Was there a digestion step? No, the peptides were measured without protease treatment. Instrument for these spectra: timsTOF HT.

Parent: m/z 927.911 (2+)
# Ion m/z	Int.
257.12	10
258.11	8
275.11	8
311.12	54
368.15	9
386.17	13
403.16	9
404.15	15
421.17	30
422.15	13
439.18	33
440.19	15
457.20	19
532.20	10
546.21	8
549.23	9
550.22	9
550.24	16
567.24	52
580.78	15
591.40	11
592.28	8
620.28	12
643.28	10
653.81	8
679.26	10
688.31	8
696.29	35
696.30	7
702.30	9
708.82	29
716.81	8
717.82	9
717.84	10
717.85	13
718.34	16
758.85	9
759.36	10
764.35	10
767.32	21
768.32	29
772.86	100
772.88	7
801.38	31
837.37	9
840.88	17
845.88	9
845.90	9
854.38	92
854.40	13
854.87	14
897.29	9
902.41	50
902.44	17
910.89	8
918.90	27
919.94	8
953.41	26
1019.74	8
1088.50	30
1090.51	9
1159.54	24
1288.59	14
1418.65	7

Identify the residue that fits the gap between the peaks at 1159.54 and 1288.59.
The gap is 129.05, which matches glutamate (E), residue mass 129.04.

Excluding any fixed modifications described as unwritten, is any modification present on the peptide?
No reportable modification.

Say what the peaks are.
311.12 (y2 +YE), 439.18 (y3 +Q), 567.24 (y4 +Q), 696.29 (y5 +E), 767.32 (y6 +A), 953.41 (y7 +W), 546.21 (b5), 702.30 (b6 +R), 801.38 (b7 +V), 902.41 (b8 +T), 1088.50 (b9 +W), 1159.54 (b10 +A), 1288.59 (b11 +E), 708.82 (b12^2+ +Q), 772.86 (b13^2+ +Q), 854.38 (b14^2+ +Y), 421.17 (y3-H2O), 422.15 (y3-NH3), 549.23 (y4-H2O), 550.22 (y4-NH3), 679.26 (y5-NH3), 764.35 (b13-NH3^2+), 845.88 (b14-NH3^2+), 918.90 (parent-H2O^2+), 257.12 (internal QQ), 386.17 (internal EQQ), 457.20 (internal AEQQ)

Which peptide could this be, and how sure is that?
- LSDDDRVTWAEQQYE (0.99)

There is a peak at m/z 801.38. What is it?
The peak at m/z 801.38 comes from b7, that is, the first 7 residues (LSDDDRV), charge 1+.

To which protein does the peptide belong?
Neuroendocrine convertase 1 (Pcsk1, P63239), residues 90 to 104; the same sequence is also encoded elsewhere (other genes: 1).

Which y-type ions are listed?
y2, y3, y4, y5, y6 and y7.